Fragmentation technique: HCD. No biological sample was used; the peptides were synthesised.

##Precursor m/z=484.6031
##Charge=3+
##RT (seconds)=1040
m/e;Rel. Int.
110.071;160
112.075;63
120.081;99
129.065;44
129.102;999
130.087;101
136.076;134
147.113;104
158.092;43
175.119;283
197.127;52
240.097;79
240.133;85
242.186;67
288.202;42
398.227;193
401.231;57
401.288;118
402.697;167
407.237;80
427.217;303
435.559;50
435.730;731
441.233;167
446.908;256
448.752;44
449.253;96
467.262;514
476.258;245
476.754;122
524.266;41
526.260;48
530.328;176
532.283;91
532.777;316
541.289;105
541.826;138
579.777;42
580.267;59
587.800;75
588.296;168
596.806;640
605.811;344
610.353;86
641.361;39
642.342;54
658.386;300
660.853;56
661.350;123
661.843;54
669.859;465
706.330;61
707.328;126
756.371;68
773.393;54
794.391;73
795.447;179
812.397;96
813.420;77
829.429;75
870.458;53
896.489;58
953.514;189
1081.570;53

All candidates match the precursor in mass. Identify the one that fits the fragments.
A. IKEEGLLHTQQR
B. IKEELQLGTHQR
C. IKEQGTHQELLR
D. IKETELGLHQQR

C. Matched fragment ions of the b and y series: 7 for A, 6 for B, 16 for C and 6 for D.

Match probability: 99%
Fragment ions: 110.071 immonium H, 158.092 y(1)-NH3, 175.119 y(1), 242.186 b(2), 288.202 y(2), 398.227 y(6)^2+, 401.288 y(3), 446.908 y(11)^3+, 448.752 y(7)^2+, 526.260 b(9)^2+, 530.328 y(4), 532.283 y(9)-H2O^2+, 532.777 y(9)-NH3^2+, 541.289 y(9)^2+, 596.806 y(10)-H2O^2+, 605.811 y(10)^2+, 641.361 y(5)-NH3, 658.386 y(5), 660.853 y(11)-H2O^2+, 661.350 y(11)-NH3^2+, 669.859 y(11)^2+, 795.447 y(6), 896.489 y(7), 953.514 y(8), 1081.570 y(9)